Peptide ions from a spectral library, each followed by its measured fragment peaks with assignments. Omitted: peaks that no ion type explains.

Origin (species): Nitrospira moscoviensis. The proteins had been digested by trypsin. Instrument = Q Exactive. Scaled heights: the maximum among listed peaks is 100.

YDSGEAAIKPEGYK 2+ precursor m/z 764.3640
129.102 36 y_1-H2O
136.075 81 imm(Y)
147.112 30 y_1
251.102 20 a_2
274.101 19 SGE internal
279.095 26 b_2
367.196 20 y_3
488.771 16 y_9^2
575.281 17 y_5-H2O
593.290 100 y_5
625.321 20 y_12^2
721.380 28 y_6
834.455 17 y_7
976.530 18 y_9
Posterior probability: 99%

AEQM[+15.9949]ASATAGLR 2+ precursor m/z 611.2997
86.097 9 imm(L/I)
101.072 83 imm(Q)
102.056 16 imm(E)
158.093 5 y_1-NH3
173.092 64 a_2
175.119 37 y_1
201.087 42 b_2
219.080 8 M[+15.9949]A internal
240.098 19 EQ-H2O internal
258.109 8 EQ internal
276.102 16 QM[+15.9949] internal
288.204 5 y_2
311.136 4 b_3-H2O
328.198 6 y_3-NH3
329.147 28 b_3
345.225 23 y_3
399.237 4 y_4-NH3
416.263 24 y_4
458.171 5 b_4-H2O
476.182 7 b_4
502.255 33 y_10-H2O^2
517.310 36 y_5
588.347 49 y_6
675.380 82 y_7
728.402 7 y_8-H2O
746.416 100 y_8
829.454 43 y_9-CH4SO
893.448 15 y_9
957.509 12 y_10-CH4SO
Posterior probability: 99%

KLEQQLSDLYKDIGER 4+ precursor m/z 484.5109
136.076 93 imm(Y)
158.093 19 y_1-NH3
175.072 24 SD-CO internal
175.119 81 y_1
187.071 16 GE internal
201.124 49 LS internal
203.066 34 SD internal
215.139 21 LE-CO internal
229.119 18 DL internal
240.098 25 EQ-H2O internal
242.187 27 b_2
243.136 14 LE internal
257.125 15 QQ internal
258.109 21 EQ internal
292.165 15 YK internal
304.163 14 y_2
316.151 46 LSD internal
353.220 20 b_3-H2O
361.182 45 y_3
371.235 14 b_3
474.268 98 y_4
482.265 28 b_4-NH3
499.290 21 b_4
589.294 100 y_5
598.307 31 y_10^2
610.325 35 b_5-NH3
627.349 35 b_5
717.390 72 y_6
880.456 73 y_7
Posterior probability: 99%